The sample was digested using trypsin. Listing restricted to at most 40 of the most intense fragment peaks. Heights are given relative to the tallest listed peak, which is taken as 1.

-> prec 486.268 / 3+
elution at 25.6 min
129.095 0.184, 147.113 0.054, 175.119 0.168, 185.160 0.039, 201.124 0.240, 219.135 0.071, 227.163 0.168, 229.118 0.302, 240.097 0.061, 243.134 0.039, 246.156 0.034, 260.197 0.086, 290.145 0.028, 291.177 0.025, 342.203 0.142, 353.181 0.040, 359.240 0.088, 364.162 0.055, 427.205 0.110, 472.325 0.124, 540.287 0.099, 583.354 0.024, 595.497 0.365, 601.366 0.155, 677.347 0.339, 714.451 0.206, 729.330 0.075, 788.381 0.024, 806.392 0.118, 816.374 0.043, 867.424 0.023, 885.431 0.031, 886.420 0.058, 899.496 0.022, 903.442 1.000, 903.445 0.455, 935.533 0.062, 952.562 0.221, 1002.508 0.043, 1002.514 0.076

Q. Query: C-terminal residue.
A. Arginine (R).

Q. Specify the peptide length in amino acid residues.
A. It contains 12 residues.

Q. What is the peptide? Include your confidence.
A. ILDLVPEHIHDR
ID confidence: almost certain, 98%

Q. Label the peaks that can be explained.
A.
903.442  y7+
677.347  y5+
229.118  LD internal
201.124  LD-CO internal
175.119  y1+
342.203  b3+
806.392  y6+
427.205  y3+
540.287  y4+
1002.514  y8+
729.330  PEHIHD internal
886.420  y7-NH3+
364.162  PEH internal
885.431  y7-H2O+
290.145  y2+
788.381  y6-H2O+
899.496  b8-H2O+

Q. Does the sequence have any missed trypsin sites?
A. No.

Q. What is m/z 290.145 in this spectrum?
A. For m/z 290.145, the assignment is y2+: the last 2 residues (DR), charge 1+.